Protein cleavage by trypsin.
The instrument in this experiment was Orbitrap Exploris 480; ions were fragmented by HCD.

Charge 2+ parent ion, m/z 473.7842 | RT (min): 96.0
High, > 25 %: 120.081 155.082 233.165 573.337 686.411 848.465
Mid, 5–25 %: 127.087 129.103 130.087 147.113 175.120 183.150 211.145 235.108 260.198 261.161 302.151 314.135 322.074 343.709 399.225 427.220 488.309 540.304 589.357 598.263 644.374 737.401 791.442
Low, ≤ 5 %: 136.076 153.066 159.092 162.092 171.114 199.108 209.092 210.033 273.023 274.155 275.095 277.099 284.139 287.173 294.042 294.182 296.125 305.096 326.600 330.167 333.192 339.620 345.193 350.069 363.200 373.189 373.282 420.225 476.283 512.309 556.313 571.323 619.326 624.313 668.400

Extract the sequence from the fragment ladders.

In neutral form, the 2+ precursor at m/z 473.7842 has a mass of 945.554 Da.

y ions: C-terminus first, starting mass water plus a proton (19.018):
y1 147.113: +128.095 = K
y2 260.198: +113.085 = L/I
y3 373.282: +113.084 = L/I
y4 488.309: +115.027 = D
y5 589.357: +101.048 = T
y6 686.411: +97.054 = P
Taking the last y ion from MH+ leaves 260.15 = a gap that fits F + L/I (order open)

Together the steps give (260.15 Da)PTDLLK, with each open stretch written as its mass. L is written for L/I.

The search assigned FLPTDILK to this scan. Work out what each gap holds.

Gap 260.15 -> FL (260.152)
The whole peptide comes to 945.554 Da, against 945.554 measured.

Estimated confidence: high
Fragment assignments: 120.081 -> imm F, 129.103 -> y1-H2O+, 130.087 -> y1-NH3+, 147.113 -> y1+, 171.114 -> internal PT-CO, 183.150 -> internal LP-CO, 199.108 -> internal PT, 211.145 -> internal LP, 233.165 -> a2+, 260.198 -> y2+, 261.161 -> b2+, 296.125 -> internal PTD-H2O, 314.135 -> internal PTD, 330.167 -> internal TDI, 343.709 -> y6++, 373.282 -> y3+, 427.220 -> internal LPTD, 488.309 -> y4+, 540.304 -> internal PTDIL, 589.357 -> y5+, 668.400 -> y6-H2O+, 686.411 -> y6+